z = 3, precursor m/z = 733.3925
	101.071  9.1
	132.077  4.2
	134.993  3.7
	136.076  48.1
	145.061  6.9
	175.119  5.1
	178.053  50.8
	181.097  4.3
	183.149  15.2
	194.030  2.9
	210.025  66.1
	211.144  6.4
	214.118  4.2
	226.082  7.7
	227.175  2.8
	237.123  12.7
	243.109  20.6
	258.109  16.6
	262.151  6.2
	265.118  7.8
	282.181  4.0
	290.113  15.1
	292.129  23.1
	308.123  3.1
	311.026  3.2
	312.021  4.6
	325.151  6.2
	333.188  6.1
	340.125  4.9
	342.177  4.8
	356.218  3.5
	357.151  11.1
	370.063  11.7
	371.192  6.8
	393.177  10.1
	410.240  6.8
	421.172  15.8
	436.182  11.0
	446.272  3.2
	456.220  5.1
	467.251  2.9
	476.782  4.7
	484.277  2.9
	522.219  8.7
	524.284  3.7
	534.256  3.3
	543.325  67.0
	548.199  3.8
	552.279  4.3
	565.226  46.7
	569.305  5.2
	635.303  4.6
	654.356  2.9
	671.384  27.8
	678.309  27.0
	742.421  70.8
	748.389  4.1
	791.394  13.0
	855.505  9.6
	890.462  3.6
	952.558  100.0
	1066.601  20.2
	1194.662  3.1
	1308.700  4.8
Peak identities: 101.071: Imm-Q, 136.076: Imm-Y, 145.061: b1, 175.119: y1, 183.149: internal PI-CO, 211.144: internal PI, 214.118: internal VN, 227.175: internal LL, 243.109: internal NQ, 258.109: internal QE, 262.151: y2, 282.181: internal PIA, 290.113: b2-H2O, 292.129: internal YQ, 308.123: b2, 333.188: y3, 342.177: internal VNQ, 356.218: internal ELL, 357.151: internal NQN, 371.192: internal QEL, 410.240: internal PIAQ, 421.172: internal YQE, 436.182: b3, 446.272: y4, 456.220: internal VNQN, 476.782: y9²⁺, 484.277: internal QELL, 534.256: internal YQEL, 543.325: y5, 548.199: b4-NH3, 565.226: b4, 654.356: y6-NH3, 671.384: y6, 678.309: b5, 742.421: y7, 791.394: b6, 855.505: y8, 890.462: b7, 952.558: y9, 1066.601: y10, 1194.662: y11, 1308.700: y12
Likeliest peptide: [Carbamyl]-TYQELLVNQNPIAQPLASR (confidence 99%)
Formula: C96H156N28O31 | Share of listed intensity explained: 74% | Protein match: H/ACA ribonucleoprotein complex subunit 2 (NHP2, Q9NX24) | Neutral mass: 2197.156 Da

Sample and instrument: The sample is from Homo sapiens. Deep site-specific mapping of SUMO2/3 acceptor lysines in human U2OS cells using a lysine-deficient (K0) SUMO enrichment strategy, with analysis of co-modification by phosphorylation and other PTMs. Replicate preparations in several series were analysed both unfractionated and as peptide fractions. Sample details: strain: U2OS; material: cells; method: Q Exactive HF; fraction: F5. For digestion, trypsin was used. The spectra were recorded with HCD fragmentation.